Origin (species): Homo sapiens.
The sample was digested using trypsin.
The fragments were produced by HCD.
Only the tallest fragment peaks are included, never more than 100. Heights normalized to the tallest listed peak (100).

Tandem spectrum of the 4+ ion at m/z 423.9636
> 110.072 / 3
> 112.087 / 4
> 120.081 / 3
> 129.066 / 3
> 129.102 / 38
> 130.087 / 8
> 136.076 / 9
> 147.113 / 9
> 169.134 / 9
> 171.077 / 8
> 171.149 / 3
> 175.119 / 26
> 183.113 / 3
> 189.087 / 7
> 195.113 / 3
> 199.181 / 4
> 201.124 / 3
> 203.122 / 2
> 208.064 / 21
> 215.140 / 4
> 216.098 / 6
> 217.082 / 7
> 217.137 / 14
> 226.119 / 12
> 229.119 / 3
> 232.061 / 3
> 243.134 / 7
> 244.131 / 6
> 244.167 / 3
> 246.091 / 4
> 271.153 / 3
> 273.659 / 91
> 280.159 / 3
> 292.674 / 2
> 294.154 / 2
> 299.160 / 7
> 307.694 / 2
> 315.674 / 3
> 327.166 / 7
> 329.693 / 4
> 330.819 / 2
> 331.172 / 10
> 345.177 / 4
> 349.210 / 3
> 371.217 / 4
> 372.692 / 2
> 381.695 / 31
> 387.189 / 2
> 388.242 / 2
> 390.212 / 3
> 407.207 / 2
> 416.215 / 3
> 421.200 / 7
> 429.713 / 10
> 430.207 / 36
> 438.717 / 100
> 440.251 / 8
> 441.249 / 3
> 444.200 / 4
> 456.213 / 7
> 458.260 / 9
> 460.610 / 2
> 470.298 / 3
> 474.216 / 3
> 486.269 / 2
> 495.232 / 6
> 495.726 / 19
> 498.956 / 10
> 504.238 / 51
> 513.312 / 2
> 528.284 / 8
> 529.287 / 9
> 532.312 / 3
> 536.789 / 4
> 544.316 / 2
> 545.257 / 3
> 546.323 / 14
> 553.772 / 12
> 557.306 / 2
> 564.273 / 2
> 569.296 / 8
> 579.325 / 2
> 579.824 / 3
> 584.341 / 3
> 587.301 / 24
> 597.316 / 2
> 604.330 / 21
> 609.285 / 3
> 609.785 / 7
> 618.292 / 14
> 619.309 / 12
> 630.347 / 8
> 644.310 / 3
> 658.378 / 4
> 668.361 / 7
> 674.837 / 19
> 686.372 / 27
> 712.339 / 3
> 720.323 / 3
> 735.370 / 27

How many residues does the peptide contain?
It contains 15 residues.

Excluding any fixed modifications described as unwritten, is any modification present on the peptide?
None.

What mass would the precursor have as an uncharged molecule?
Multiplying (m/z − 1.00728) by 4 gives a neutral mass of 1691.825 Da.

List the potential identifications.
TDKIEVMNTDGTGRR
Match confidence: 99%

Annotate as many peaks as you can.
m/z 112.09: Imm-R-NH3
m/z 130.09: y3³⁺
m/z 175.12: y1
m/z 189.09: a2
m/z 201.12: int EV-CO
m/z 215.14: int IE-CO
m/z 216.10: int NT
m/z 217.08: b2
m/z 229.12: int EV
m/z 243.13: int IE
m/z 244.13: int DK
m/z 246.09: int MN
m/z 273.66: y5²⁺
m/z 294.15: b5²⁺
m/z 327.17: b3-H2O
m/z 331.17: y6²⁺
m/z 345.18: b3
m/z 371.22: y3-NH3
m/z 372.69: y7-H2O²⁺
m/z 381.70: y7²⁺
m/z 388.24: y3
m/z 429.71: y8-H2O²⁺
m/z 430.21: y8-NH3²⁺
m/z 438.72: y8²⁺
m/z 440.25: b4-H2O
m/z 458.26: b4
m/z 470.30: int KIEV
m/z 495.23: y9-H2O²⁺
m/z 495.73: y9-NH3²⁺
m/z 504.24: y9²⁺
m/z 529.29: y5-NH3
m/z 545.26: y10-NH3²⁺
m/z 553.77: y10²⁺
m/z 569.30: b5-H2O
m/z 587.30: b5
m/z 609.29: y11-H2O²⁺
m/z 609.79: y11-NH3²⁺
m/z 618.29: y11²⁺
m/z 644.31: y6-NH3
m/z 658.38: a6
m/z 668.36: b6-H2O
m/z 674.84: y12²⁺
m/z 686.37: b6

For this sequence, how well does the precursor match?
Calculation gives m/z 423.9638, hence an error of -0.5 ppm.

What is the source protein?
Low-density lipoprotein receptor-related protein 6 (LRP6, O75581), residues 511 to 525.

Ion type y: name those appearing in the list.
y1, y3, y5, y6, y7, y8, y9, y10, y11 and y12.